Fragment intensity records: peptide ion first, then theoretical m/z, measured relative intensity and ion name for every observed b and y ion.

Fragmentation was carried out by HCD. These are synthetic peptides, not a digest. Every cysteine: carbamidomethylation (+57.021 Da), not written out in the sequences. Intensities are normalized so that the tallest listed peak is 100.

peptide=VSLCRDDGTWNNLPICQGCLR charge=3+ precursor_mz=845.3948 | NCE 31
175.119, 4% "y1"
187.108, 2% "b2"
288.203, 1% "y2"
397.176, 2% "y6 2+"
448.234, 1% "y3"
453.718, 1% "y7 2+"
502.244, 19% "y8 2+"
505.255, 7% "y4"
558.786, 2% "y9 2+"
595.767, 1% "b10 2+"
633.314, 6% "y5"
652.788, 6% "b11 2+"
709.810, 11% "b12 2+"
731.350, 2% "b6"
766.352, 10% "b13 2+"
793.344, 19% "y6"
846.377, 8% "b7"
903.399, 3% "b8"
906.428, 8% "y7"
1003.481, 100% "y8"
1116.565, 5% "y9"
1174.538, 1% "y19 2+"
1190.526, 5% "b10"
1230.608, 2% "y10"
1304.569, 4% "b11"
1344.651, 1% "y11"
1418.612, 5% "b12"
1531.696, 5% "b13"

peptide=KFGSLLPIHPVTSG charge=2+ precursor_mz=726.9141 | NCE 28
163.071, 3% "y2"
264.119, 23% "y3"
276.171, 18% "b2"
333.192, 3% "b3"
363.187, 2% "y4"
372.226, 2% "b7 2+"
420.224, 4% "b4"
460.240, 100% "y5"
497.298, 48% "b9 2+"
533.308, 13% "b5"
545.824, 16% "b10 2+"
589.332, 1% "y12 2+"
595.358, 67% "b11 2+"
597.299, 22% "y6"
645.882, 32% "b12 2+"
646.392, 65% "b6"
662.867, 2% "y13 2+"
689.398, 10% "b13 2+"
710.383, 2% "y7"
743.445, 2% "b7"
807.436, 63% "y8"
856.529, 24% "b8"
920.520, 16% "y9"
993.588, 75% "b9"
1033.604, 7% "y10"
1120.636, 4% "y11"
1177.658, 22% "y12"
1189.709, 2% "b11"
1324.726, 11% "y13"

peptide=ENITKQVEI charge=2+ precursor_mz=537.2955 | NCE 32
132.102, 100% "y1"
244.093, 93% "b2"
261.145, 13% "y2"
357.177, 31% "b3"
458.225, 10% "b4"
488.271, 10% "y4"
586.320, 46% "b5"
616.366, 23% "y5"
714.378, 31% "b6"
717.414, 53% "y6"
813.446, 33% "b7"
830.498, 19% "y7"
942.489, 17% "b8"

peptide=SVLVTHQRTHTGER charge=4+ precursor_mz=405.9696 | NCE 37
175.119, 40% "y1"
187.108, 25% "b2"
300.148, 1% "y5 2+"
300.192, 1% "b3"
304.162, 2% "y2"
361.183, 15% "y3"
374.523, 31% "y9 3+"
408.206, 21% "y10 3+"
428.723, 9% "y7 2+"
441.229, 5% "y11 3+"
462.231, 25% "y4"
492.752, 58% "y8 2+"
561.282, 54% "y9 2+"
599.290, 13% "y5"
611.805, 100% "y10 2+"
661.340, 31% "y11 2+"
700.337, 17% "y6"
717.882, 2% "y12 2+"

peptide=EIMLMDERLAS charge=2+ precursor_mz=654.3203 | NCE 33
106.050, 6% "y1"
177.087, 4% "y2"
243.134, 67% "b2"
374.174, 21% "b3"
446.272, 8% "y4"
487.258, 4% "b4"
575.315, 60% "y5"
690.342, 49% "y6"
821.382, 100% "y7"
934.466, 71% "y8"
1018.470, 6% "b8"
1065.507, 62% "y9"

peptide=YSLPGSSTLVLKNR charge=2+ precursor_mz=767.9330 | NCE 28
175.119, 1% "y1"
251.103, 6% "b2"
289.162, 2% "y2"
364.187, 1% "b3"
417.257, 3% "y3"
461.239, 1% "b4"
465.790, 1% "y8 2+"
509.306, 1% "y9 2+"
518.261, 1% "b5"
530.341, 5% "y4"
537.817, 1% "y10 2+"
586.343, 100% "y11 2+"
605.293, 1% "b6"
629.409, 3% "y5"
642.885, 18% "y12 2+"
686.401, 3% "y13 2+"
742.493, 2% "y6"
843.541, 3% "y7"
906.457, 1% "b9"
930.573, 4% "y8"
1005.525, 1% "b10"
1017.605, 2% "y9"
1074.627, 6% "y10"
1171.679, 33% "y11"
1284.763, 1% "y12"
1371.795, 1% "y13"

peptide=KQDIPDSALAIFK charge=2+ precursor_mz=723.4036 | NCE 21
147.113, 4% "y1"
257.161, 10% "b2"
294.181, 23% "y2"
372.188, 17% "b3"
407.265, 7% "y3"
481.271, 7% "y9 2+"
485.272, 70% "b4"
520.275, 9% "b10 2+"
576.817, 7% "b11 2+"
650.351, 18% "b12 2+"
659.356, 36% "y12 2+"
697.352, 10% "b6"
749.456, 9% "y7"
961.535, 100% "y9"
1074.619, 14% "y10"
1189.646, 29% "y11"
1299.694, 10% "b12"
1317.705, 31% "y12"

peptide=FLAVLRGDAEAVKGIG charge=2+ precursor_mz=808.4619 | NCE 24
189.123, 2% "y2"
246.145, 2% "y3"
261.160, 4% "b2"
332.197, 3% "b3"
374.240, 32% "y4"
431.265, 2% "b4"
473.308, 5% "y5"
536.791, 4% "y11 2+"
536.793, 4% "b10 2+"
544.345, 6% "y6"
544.349, 6% "b5"
572.311, 14% "b11 2+"
621.846, 6% "b12 2+"
678.386, 4% "y14 2+"
685.893, 7% "b13 2+"
714.404, 77% "b14 2+"
744.425, 6% "y8"
770.946, 100% "b15 2+"
872.499, 8% "b8"
943.536, 2% "b9"
1072.575, 12% "y11"
1072.579, 12% "b10"
1143.616, 22% "b11"
1242.684, 73% "b12"
1355.764, 2% "y14"
1370.779, 5% "b13"

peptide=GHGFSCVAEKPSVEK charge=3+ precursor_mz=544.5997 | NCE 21
147.113, 6% "y1"
195.088, 42% "b2"
252.109, 5% "b3"
276.155, 1% "y2"
323.624, 1% "b6 2+"
344.205, 3% "y6 2+"
373.158, 1% "b7 2+"
399.178, 1% "b4"
408.677, 4% "b8 2+"
408.727, 1% "y7 2+"
444.245, 4% "y8 2+"
493.779, 1% "y9 2+"
559.309, 12% "y5"
573.795, 1% "y10 2+"
617.311, 5% "y11 2+"
646.240, 4% "b6"
678.822, 4% "b13 2+"
687.404, 4% "y6"
690.845, 8% "y12 2+"
719.356, 100% "y13 2+"
743.343, 13% "b14 2+"
745.309, 4% "b7"
887.483, 6% "y8"
945.388, 5% "b9"

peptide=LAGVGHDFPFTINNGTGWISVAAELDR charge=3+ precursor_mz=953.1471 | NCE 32
175.119, 28% "y1"
185.128, 4% "b2"
242.150, 4% "b3"
290.146, 4% "y2"
403.230, 9% "y3"
532.273, 10% "y4"
535.299, 6% "b6"
571.785, 3% "b11 2+"
603.310, 19% "y5"
650.326, 14% "b7"
674.347, 33% "y6"
742.370, 4% "b14 2+"
770.881, 4% "b15 2+"
773.415, 19% "y7"
797.394, 30% "b8"
860.447, 100% "y8"
894.447, 4% "b9"
973.531, 54% "y9"
1041.515, 12% "b10"
1142.563, 13% "b11"
1159.611, 18% "y10"
1216.632, 32% "y11"
1255.647, 8% "b12"
1317.680, 8% "y12"
1369.690, 5% "b13"
1374.701, 10% "y13"
1483.733, 3% "b14"
1488.744, 8% "y14"
1602.787, 6% "y15"

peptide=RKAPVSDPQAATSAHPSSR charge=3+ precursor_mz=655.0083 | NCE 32
175.119, 2% "y1"
292.151, 5% "y5 2+"
377.714, 5% "b7 2+"
421.709, 2% "y8 2+"
426.240, 3% "b8 2+"
446.236, 18% "y4"
457.228, 4% "y9 2+"
490.270, 9% "b9 2+"
492.746, 3% "y10 2+"
525.788, 7% "b10 2+"
561.307, 6% "b11 2+"
583.295, 7% "y5"
605.302, 11% "y12 2+"
654.332, 9% "y6"
655.347, 100% "b13 2+"
741.364, 9% "y7"
754.421, 21% "b7"
759.395, 4% "b15 2+"
842.411, 13% "y8"
913.449, 12% "y9"
984.486, 12% "y10"
1380.723, 2% "b14"

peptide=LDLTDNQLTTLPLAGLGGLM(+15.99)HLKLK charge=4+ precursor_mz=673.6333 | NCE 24
229.118, 8% "b2"
342.202, 4% "b3"
443.250, 2% "b4"
488.630, 22% "y14 3+"
506.802, 1% "y9 2+"
526.325, 2% "y15 3+"
558.277, 2% "b5"
591.855, 6% "y11 2+"
627.374, 4% "y12 2+"
683.916, 5% "y13 2+"
732.442, 100% "y14 2+"
788.984, 8% "y15 2+"
800.378, 11% "b7"
839.508, 16% "y16 2+"
890.032, 27% "y17 2+"
913.463, 2% "b8"
946.574, 7% "y18 2+"
1115.558, 3% "b10"